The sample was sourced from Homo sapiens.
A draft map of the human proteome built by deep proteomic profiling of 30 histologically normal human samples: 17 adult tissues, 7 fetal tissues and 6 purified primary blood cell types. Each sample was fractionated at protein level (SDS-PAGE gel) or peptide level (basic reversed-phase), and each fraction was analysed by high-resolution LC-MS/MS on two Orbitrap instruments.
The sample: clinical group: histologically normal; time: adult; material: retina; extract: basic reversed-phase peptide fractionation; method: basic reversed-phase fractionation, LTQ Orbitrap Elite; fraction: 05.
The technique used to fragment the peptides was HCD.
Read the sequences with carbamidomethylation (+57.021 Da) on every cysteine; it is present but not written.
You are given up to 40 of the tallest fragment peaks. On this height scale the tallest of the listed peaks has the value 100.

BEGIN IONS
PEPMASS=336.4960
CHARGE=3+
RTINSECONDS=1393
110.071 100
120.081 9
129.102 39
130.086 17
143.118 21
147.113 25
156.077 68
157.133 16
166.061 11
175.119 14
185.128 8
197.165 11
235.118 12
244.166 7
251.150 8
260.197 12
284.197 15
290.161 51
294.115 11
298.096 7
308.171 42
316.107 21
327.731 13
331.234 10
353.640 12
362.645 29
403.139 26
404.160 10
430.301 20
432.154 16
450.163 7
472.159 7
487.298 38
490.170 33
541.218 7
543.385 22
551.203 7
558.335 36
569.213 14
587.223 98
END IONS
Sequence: LGIHPSSCH
Confidence in the match: 99%
Modified residues: only the fixed ones; Cleavages seen: 6 of 8; From protein: L-lactate dehydrogenase B chain (LDHB, P07195); Location: 179-187
Peak labels:
y1 156.077
y2 316.107
y3 403.139
y4 490.170
y5 587.223
y5(2+) 294.115
y6(2+) 362.645
b3 284.197
y2-18 298.096
y4-18 472.159
y5-18 569.213
y6-18(2+) 353.640
a2 143.118
HP internal 235.118
IH internal 251.150
GIH internal 308.171
PSSC internal 432.154
Imm-H 110.071